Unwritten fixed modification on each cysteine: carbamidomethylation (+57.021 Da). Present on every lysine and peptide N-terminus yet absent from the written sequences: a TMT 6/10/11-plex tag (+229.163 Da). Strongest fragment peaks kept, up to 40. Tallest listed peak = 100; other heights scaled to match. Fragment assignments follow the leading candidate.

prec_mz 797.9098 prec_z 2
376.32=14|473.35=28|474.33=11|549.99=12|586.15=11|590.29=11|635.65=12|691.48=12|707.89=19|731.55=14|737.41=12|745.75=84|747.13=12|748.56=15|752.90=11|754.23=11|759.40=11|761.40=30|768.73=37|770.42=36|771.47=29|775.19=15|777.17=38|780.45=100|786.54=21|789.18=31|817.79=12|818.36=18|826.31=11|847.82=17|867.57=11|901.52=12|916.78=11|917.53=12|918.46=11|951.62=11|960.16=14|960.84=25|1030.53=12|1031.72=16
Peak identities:
ion	m/z
b5	770.42
b6	917.53
b7	1030.53
p-H2O(2+)	789.18
Interpretation: LNLAEFLNEDTS (0.90)
PTMs: only the fixed ones; Formula: C67[13C]4H112N15[15N]O25; Mass error: -2.4 ppm; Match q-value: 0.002; Source protein: Non-SMC condensin I complex, subunit G (Ncapg, E9PWG6); Position in protein: 993-1004; Species: Mus musculus; Observed mass: 1593.805 Da; Order not shown by the fragments: L1-E5, N8-S12

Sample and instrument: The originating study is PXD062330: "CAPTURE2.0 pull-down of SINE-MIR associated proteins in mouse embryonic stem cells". Species sampled: Mus musculus. Conditions of this sample: strain: embryonic stem cells; material: cells; extract: CAPTURE2.0 biotin pull-down (biotinylated dCas9 with MIR-targeting sgRNAs). Enzyme: trypsin. Mass spectrometer: Orbitrap Eclipse. Fragmentation method: CID. Fragments were measured at unit resolution, so match them within 0.5 m/z.